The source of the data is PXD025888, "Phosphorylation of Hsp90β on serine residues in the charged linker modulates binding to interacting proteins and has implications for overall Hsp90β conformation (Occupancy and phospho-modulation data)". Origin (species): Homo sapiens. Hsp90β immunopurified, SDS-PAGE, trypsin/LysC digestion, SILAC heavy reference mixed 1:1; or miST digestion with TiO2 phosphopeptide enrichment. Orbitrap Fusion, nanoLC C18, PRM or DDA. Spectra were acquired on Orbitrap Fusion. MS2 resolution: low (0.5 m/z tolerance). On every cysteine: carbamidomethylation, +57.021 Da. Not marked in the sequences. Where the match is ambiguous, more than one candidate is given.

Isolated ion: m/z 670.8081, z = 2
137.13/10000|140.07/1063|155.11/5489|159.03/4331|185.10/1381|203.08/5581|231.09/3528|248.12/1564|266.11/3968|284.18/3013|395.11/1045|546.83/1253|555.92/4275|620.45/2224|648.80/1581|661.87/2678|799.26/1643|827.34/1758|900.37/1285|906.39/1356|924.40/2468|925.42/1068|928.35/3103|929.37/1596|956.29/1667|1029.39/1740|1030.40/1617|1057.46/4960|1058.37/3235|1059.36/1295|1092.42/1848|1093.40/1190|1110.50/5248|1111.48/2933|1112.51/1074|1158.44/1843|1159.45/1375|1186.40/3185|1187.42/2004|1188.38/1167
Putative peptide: TEWSR[+10.0083]EEEEK[+8.0142] (prob. 0.99)
Molecular formula: C43[13C]12H83N9[15N]6O23
Theoretical neutral mass: 1339.6011 Da
Precursor error: +0.4 ppm
Matched intensity: 85%
Bond coverage: 7 of 9
Protein: Cell division cycle 5-like protein (CDC5L, Q99459)
Measured neutral mass: 1339.602 Da
Marked peaks: 155.11: y1 | 284.18: y2 | 924.40: y7 | 1110.50: y8 | 555.92: y8 2+ | 620.45: y9 2+ | 231.09: b2 | 799.26: b6 | 928.35: b7 | 1057.46: b8 | 1186.40: b9 | 137.13: y1-H2O | 266.11: y2-H2O | 395.11: y3-H2O | 906.39: y7-H2O | 1092.42: y8-H2O | 546.83: y8-H2O 2+ | 203.08: a2 | 900.37: a7 | 1029.39: a8 | 1158.44: a9 | 661.87: prec-H2O 2+ | 159.03: W immonium | 925.42: y7 M+1 | 929.37: b7 M+1 | 1058.37: b8 M+1 | 1093.40: y8-H2O M+1 | 1111.48: y8 M+1 | 1187.42: b9 M+1